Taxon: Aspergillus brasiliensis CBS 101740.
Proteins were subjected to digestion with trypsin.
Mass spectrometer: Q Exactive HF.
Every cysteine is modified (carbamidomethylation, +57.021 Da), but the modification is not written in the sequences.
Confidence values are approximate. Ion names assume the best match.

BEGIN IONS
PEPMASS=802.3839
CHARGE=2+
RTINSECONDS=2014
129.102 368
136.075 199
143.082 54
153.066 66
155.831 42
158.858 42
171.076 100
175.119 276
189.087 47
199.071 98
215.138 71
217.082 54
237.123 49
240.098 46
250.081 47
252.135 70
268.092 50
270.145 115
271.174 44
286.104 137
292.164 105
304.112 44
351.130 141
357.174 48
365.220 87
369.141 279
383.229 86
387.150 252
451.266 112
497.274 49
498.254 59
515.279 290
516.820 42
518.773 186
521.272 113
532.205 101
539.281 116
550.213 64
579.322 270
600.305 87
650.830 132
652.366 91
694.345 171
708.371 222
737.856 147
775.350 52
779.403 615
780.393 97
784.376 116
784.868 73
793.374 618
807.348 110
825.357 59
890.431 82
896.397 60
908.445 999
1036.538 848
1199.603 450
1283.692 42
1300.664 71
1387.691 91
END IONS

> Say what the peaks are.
[(908.445, "y7"), (1036.538, "y8"), (793.374, "precursor-H2O++"), (779.403, "y6"), (1199.603, "y9"), (175.119, "y1"), (579.322, "y4"), (387.150, "b4-H2O"), (708.371, "y5"), (136.075, "Imm-Y"), (518.773, "y8++"), (694.345, "y11++"), (737.856, "y12++"), (286.104, "b3-H2O"), (650.830, "y10++"), (451.266, "y3"), (807.348, "b7-H2O"), (292.164, "internal YK"), (199.071, "b2-H2O"), (1387.691, "y11"), (600.305, "y9++"), (890.431, "y7-H2O"), (550.213, "b5-H2O"), (896.397, "b8"), (825.357, "b7"), (217.082, "b2"), (189.087, "a2"), (304.112, "b3"), (271.174, "y2-NH3")]

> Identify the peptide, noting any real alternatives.
ESSTYKEAEQYIR (high)

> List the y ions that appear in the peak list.
y1, y3, y4, y5, y6, y7, y8, y9, y10, y11 and y12.

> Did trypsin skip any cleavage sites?
1 in total, after K6.

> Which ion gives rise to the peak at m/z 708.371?
m/z: 708.371 | Ion: y5 | Description: the last 5 residues (EQYIR), charge 1+